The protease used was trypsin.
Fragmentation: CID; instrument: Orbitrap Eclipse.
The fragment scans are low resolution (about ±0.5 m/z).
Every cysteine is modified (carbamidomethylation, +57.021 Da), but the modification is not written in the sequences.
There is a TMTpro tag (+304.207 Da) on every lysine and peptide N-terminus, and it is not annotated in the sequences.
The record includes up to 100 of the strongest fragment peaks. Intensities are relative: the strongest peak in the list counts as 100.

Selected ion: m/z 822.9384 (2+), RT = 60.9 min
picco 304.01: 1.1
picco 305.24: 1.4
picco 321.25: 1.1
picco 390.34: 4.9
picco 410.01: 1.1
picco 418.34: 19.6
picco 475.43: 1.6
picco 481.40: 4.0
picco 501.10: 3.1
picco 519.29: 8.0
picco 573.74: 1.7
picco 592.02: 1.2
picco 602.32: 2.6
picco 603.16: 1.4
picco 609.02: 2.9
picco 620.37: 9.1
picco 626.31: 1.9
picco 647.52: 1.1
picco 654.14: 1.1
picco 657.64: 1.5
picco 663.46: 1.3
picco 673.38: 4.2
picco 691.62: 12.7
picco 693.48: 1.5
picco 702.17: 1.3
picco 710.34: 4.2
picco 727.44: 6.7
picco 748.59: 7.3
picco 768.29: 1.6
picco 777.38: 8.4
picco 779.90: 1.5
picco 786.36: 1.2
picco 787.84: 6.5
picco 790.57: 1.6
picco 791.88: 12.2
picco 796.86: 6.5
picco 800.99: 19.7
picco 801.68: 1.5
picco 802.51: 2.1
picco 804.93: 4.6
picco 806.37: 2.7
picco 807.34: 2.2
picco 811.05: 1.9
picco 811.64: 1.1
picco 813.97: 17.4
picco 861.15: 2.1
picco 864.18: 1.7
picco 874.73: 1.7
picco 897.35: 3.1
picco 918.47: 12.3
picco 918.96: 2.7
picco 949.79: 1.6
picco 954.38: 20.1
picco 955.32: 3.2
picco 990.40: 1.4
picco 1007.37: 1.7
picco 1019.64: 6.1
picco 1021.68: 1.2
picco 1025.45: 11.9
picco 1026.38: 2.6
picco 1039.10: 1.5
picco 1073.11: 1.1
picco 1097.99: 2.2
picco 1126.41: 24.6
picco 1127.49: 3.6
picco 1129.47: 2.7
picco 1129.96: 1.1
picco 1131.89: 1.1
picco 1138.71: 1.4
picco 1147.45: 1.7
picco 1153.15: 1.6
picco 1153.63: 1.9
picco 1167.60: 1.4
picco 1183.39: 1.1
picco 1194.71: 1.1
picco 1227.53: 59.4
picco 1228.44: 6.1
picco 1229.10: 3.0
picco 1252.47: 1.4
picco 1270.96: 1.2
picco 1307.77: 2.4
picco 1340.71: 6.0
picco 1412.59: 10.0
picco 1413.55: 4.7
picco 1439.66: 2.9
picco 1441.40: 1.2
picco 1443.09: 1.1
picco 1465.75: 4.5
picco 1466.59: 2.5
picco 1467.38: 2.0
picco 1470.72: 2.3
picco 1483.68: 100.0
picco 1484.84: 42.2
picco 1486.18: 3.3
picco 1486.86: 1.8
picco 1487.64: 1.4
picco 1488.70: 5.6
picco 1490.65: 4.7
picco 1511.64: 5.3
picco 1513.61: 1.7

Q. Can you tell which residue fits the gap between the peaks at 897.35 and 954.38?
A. That is a gap of 57.03, so it matches glycine (G) (residue mass 57.02).

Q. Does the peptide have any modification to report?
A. No modifications to list.

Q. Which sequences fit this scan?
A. LTTAGAVTQCYR, confident

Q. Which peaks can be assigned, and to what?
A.
- a1, 390.34
- b1, 418.34
- b2, 519.29
- b3-H2O, 602.32
- b3, 620.37
- b4-H2O, 673.38
- b4, 691.62
- y5-NH3, 710.34
- y5, 727.44
- b5, 748.59
- parent-H2O²⁺, 813.97
- y7, 897.35
- b7, 918.47
- y8, 954.38
- y8+i, 955.32
- b8, 1019.64
- y9, 1025.45
- y9+i, 1026.38
- y10, 1126.41
- y10+i, 1127.49
- y11, 1227.53
- y11+i, 1228.44
- b10, 1307.77
- b11, 1470.72

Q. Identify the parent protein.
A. Large ribosomal subunit protein eL20 (Rpl18a, P62717), residues 100 to 111.

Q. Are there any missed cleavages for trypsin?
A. None present.

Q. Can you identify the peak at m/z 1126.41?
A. m/z 1126.41 represents y10, namely the last 10 residues (TAGAVTQCYR), charge 1+.